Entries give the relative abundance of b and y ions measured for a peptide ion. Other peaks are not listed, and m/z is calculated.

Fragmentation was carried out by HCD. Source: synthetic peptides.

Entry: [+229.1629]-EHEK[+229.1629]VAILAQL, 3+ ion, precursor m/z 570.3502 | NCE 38
132.102 8 y1
248.639 2 b2^2+
260.160 4 y2
313.161 3 b3^2+
359.213 5 b1
491.790 15 b4^2+
496.272 3 b2
541.324 24 b5^2+
576.843 100 b6^2+
625.314 2 b3
633.385 66 b7^2+
675.919 4 y10^2+
689.927 29 b8^2+
725.445 10 b9^2+
789.474 1 b10^2+

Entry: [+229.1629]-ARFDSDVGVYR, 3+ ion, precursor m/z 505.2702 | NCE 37
175.119 48 y1
229.158 19 b2^2+
301.207 5 b1
302.692 2 b3^2+
338.182 12 y2
360.206 100 b4^2+
403.722 5 b5^2+
437.251 6 y3
457.308 1 b2
461.235 93 b6^2+
494.272 62 y4
510.769 11 b7^2+
539.280 66 b8^2+
588.814 15 b9^2+
593.341 56 y5
607.302 1 y10^2+
670.346 5 b10^2+
708.367 9 y6
719.404 2 b4
795.400 24 y7
910.427 5 y8
921.463 6 b6
1020.531 2 b7
1057.495 5 y9
1077.553 14 b8
1176.621 2 b9

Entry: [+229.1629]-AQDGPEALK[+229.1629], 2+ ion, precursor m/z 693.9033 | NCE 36
301.207 22 b1
376.276 31 y1
429.266 17 b2
489.360 18 y2
544.293 100 b3
560.397 22 y3
601.314 15 b4
786.492 15 y5
827.410 19 b6
843.514 83 y6
898.447 18 b7
958.541 17 y7
1011.531 17 b8
1086.599 6 y8

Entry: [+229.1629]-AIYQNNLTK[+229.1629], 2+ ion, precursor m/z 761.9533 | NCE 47
301.207 100 b1
376.276 17 y1
414.291 40 b2
477.323 12 y2
577.355 12 b3
590.407 4 y3
704.450 2 y4
705.413 6 b4
818.493 2 y5
819.456 4 b5
933.499 3 b6

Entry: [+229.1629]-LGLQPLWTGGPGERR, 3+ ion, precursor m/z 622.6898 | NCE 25
166.114 100 y2^2+
641.418 50 b4
762.408 25 y14^2+
846.475 25 b14^2+
851.555 25 b6
1535.842 25 b13

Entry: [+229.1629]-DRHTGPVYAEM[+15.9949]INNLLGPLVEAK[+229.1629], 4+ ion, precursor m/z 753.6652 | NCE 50
251.153 5 b2^2+
345.197 15 b1
376.276 66 y1
398.717 17 b5^2+
447.243 23 b6^2+
447.313 59 y2
496.777 79 b7^2+
501.298 11 b2
576.355 61 y3
578.309 83 b8^2+
613.828 64 b9^2+
638.357 9 b3
675.424 35 y4
678.349 100 b10^2+
751.867 22 b11^2+
788.508 10 y5
796.426 8 b5
808.409 3 b12^2+
885.561 10 y6
942.582 8 y7
992.547 8 b7
1055.666 4 y8
1155.611 4 b8
1355.691 7 b10

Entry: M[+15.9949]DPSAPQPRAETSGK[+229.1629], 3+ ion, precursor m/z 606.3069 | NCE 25
263.070 36 b2
360.122 4 b3
376.276 2 y1
433.297 3 y2
447.154 2 b4
518.192 9 b5
520.329 2 y3
537.809 9 y8^2+
598.772 3 b11^2+
601.838 3 y9^2+
621.377 3 y4
650.365 65 y10^2+
685.883 11 y11^2+
729.399 13 y12^2+
777.925 100 y13^2+
835.439 6 y14^2+

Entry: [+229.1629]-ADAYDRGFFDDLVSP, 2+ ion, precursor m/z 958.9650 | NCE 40
116.071 22 y1
203.103 18 y2
301.207 7 b1
416.234 25 b2
487.271 7 b3
563.280 2 b8^2+
636.814 3 b9^2+
650.335 8 b4
694.328 29 b10^2+
751.352 4 y13^2+
751.841 100 b11^2+
765.362 17 b5
808.383 9 b12^2+
808.865 5 y14^2+
857.917 4 b13^2+
901.433 1 b14^2+
921.463 2 b6
1152.568 3 y10
1387.648 4 b10
1430.659 2 y12
1501.696 2 y13
1502.675 9 b11

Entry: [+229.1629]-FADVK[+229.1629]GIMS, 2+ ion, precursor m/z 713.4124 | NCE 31
237.090 3 y2
350.174 2 y3
377.239 29 b1
448.276 13 b2
510.318 29 b5^2+
525.297 6 y8^2+
538.829 33 b6^2+
563.303 79 b3
595.371 100 b7^2+
660.891 83 b8^2+
662.371 11 b4
764.454 12 y5
863.522 40 y6
978.549 7 y7
1049.586 13 y8

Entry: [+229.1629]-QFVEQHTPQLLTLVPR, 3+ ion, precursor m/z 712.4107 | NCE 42
120.081 6 imm(F)
175.119 18 y1
272.172 35 y2
358.229 49 b1
371.240 9 y3
484.324 11 y4
499.766 9 b6^2+
505.297 75 b2
550.290 12 b7^2+
585.372 24 y5
598.817 3 b8^2+
604.366 63 b3
662.846 6 b9^2+
698.456 29 y6
719.388 2 b10^2+
733.408 100 b4
811.540 29 y7
861.467 92 b5
939.599 14 y8
998.526 5 b6
1036.651 84 y9
1099.573 2 b7
1137.699 8 y10
1274.758 2 y11

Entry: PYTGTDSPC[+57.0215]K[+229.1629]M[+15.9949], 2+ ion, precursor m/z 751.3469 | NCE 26
166.053 20 y1
261.123 35 b2
362.171 22 b3
621.289 30 y9^2+
635.267 44 b6
668.824 41 b10^2+
780.395 100 y4
867.427 75 y5
982.453 41 y6
1083.501 28 y7
1140.523 49 y8
1241.570 58 y9